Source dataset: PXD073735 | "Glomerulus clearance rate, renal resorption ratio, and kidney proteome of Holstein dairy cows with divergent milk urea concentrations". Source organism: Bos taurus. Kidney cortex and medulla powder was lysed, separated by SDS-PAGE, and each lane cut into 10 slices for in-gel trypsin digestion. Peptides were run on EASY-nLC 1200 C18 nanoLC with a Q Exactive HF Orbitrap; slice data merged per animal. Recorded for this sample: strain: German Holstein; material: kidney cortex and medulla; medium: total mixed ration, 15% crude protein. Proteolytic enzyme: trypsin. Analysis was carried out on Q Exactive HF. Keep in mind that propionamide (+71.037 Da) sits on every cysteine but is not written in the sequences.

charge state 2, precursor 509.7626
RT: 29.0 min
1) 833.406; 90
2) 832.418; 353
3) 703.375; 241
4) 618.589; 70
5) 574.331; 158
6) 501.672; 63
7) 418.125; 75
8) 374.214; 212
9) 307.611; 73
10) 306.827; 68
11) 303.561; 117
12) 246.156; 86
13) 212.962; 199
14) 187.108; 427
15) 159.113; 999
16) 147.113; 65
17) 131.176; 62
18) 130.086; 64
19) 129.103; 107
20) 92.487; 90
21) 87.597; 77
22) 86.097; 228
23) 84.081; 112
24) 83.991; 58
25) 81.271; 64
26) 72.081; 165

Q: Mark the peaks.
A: 246.156 y_2 +AR, 374.214 y_3 +Q, 574.331 y_5 +SL, 703.375 y_6 +E, 832.418 y_7 +E, 187.108 b_2 +SV, 159.113 a_2, 72.081 immonium V, 86.097 immonium L/I

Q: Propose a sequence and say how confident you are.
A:
1. SVEESLQAR (confidence 99%)